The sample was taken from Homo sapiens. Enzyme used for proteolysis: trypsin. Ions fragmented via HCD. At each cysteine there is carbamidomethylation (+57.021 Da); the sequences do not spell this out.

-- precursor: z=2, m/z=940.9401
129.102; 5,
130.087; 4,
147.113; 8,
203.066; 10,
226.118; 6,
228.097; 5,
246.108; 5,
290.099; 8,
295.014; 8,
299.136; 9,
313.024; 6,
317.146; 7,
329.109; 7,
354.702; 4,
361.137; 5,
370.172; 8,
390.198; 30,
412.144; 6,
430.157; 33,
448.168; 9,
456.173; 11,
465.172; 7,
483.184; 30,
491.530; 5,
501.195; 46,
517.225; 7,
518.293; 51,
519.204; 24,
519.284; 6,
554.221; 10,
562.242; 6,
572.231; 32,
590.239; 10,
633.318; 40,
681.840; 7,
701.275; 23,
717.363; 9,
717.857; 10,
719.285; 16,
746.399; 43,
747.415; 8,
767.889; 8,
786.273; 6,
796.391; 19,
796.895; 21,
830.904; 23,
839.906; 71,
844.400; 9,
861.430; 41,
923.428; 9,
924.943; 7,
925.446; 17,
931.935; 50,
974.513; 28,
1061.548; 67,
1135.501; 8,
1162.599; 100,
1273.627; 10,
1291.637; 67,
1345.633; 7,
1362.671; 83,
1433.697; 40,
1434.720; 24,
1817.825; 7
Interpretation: SDSGTAAQ[Deamidated]TSLDIDKNEK [99%]
Modifications: deamidation on Q8
Formula: C75H125N21O35
Calculated mass: 1879.8647 Da
Mass error: +0.5 ppm
Explained intensity: 83%
Bonds covered: 15 of 17
Protein's organism: Homo sapiens
Explained peaks: 129.102 = y1-H2O; 130.087 = y1-NH3; 147.113 = y1; 203.066 = b2; 228.097 = SGT-H2O internal; 246.108 = SGT internal; 290.099 = b3; 317.146 = SGTA internal; 329.109 = b4-H2O; 361.137 = DSGT internal; 390.198 = y3; 430.157 = b5-H2O; 448.168 = b5; 501.195 = b6-H2O; 518.293 = y4; 519.204 = b6; 562.242 = a7; 572.231 = b7-H2O; 590.239 = b7; 633.318 = y5; 681.840 = y12++; 701.275 = b8-H2O; 717.363 = y13++; 719.285 = b8; 746.399 = y6; 767.889 = y14++; 796.391 = y15++; 796.895 = y15++ isotope; 830.904 = y16-H2O++; 839.906 = y16++; 844.400 = y7-NH3; 861.430 = y7; 931.935 = prec-H2O++; 974.513 = y8; 1061.548 = y9; 1162.599 = y10; 1273.627 = y11-H2O; 1291.637 = y11; 1345.633 = y12-NH3; 1362.671 = y12; 1433.697 = y13